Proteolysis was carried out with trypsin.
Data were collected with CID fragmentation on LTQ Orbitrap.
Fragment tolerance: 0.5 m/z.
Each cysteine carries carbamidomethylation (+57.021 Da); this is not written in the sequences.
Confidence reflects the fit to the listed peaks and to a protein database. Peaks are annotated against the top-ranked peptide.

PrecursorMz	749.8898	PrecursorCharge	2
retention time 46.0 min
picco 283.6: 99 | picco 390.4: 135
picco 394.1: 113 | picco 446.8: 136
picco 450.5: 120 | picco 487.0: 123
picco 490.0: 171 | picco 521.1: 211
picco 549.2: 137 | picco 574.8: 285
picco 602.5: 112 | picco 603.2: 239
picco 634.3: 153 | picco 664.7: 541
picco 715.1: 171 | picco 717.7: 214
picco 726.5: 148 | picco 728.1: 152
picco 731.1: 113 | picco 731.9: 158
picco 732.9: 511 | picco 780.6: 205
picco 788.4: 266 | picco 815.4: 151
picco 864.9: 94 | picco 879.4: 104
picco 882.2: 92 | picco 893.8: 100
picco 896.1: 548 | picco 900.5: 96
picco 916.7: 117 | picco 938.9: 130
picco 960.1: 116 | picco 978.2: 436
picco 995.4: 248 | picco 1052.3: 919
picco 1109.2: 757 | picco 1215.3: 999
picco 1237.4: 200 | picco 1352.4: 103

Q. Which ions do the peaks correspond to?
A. 521.1 (y4) | 634.3 (y5 +L) | 896.1 (y7 +DF) | 995.4 (y8 +V) | 1052.3 (y9 +G) | 1215.3 (y10 +Y) | 664.7 (y11^2 +L) | 603.2 (b6) | 978.2 (b9 +DFL) | 1109.2 (b10 +M) | 1237.4 (b11 +Q) | 1352.4 (b12 +D)

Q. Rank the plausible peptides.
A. VALYGVDFLMQDK (confident)

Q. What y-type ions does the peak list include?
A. y4, y5, y7, y8, y9, y10 and y11.